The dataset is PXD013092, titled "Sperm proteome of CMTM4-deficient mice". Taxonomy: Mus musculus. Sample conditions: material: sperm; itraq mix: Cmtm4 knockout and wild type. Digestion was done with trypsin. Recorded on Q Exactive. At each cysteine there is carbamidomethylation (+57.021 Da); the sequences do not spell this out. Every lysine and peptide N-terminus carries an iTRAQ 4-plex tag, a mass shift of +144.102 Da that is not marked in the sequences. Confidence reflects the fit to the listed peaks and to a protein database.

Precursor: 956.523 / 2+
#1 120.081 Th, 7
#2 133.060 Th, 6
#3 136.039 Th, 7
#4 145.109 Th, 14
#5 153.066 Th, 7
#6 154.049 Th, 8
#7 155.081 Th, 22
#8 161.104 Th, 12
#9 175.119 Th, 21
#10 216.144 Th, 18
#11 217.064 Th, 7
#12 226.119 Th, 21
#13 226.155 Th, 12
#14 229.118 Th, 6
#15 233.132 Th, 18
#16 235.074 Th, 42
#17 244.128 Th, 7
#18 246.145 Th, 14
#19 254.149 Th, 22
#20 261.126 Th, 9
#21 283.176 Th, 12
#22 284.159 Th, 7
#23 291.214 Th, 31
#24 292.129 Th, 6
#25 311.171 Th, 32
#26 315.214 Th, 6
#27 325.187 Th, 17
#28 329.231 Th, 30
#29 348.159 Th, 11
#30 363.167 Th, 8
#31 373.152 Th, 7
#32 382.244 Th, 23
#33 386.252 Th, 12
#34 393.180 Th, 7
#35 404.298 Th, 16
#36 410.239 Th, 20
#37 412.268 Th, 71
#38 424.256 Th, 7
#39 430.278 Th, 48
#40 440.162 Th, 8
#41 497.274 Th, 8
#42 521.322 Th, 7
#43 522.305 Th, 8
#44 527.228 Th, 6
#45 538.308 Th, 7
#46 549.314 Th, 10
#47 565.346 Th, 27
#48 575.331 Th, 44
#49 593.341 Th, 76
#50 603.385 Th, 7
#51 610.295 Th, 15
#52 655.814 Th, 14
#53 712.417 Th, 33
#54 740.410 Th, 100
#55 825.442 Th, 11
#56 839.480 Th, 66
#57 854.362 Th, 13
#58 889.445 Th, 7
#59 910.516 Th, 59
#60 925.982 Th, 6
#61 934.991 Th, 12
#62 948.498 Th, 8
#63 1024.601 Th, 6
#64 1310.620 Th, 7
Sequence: ALTYFVALPGVGVSM(ox)LN
Match probability: 0.55
Lower-ranked matches: ALTYFVALP(ox)GVGVSMLN (confidence 0.40)
Taxon: Mus musculus
Observed mass: 1911.031 Da
Ion assignments, taking the likeliest candidate: 740.41: b5 | 593.34: b4 | 412.27: b3-18 | 839.48: b6 | 910.52: b7 | 430.28: b3 | 575.33: b4-18 | 235.07: internal-SM(ox) | 712.42: a5 | 311.17: internal-PGVG | 329.23: b2 | 565.35: a4 | 155.08: internal-PG | 254.15: internal-PGV | 226.12: internal-GVS-18 | 410.24: internal-PGVGV | 216.14: b1 | 233.13: internal-M(ox)L-28 | 145.11: tag ion | 246.15: y2 | 348.16: internal-SM(ox)L | 825.44: y9-64 | 261.13: internal-M(ox)L | 497.27: internal-PGVGVS | 120.08: imm F | 244.13: internal-GVS | 393.18: y3 | 217.06: internal-SM(ox)-18 | 889.45: y9 | 229.12: y2-17 | 133.06: y1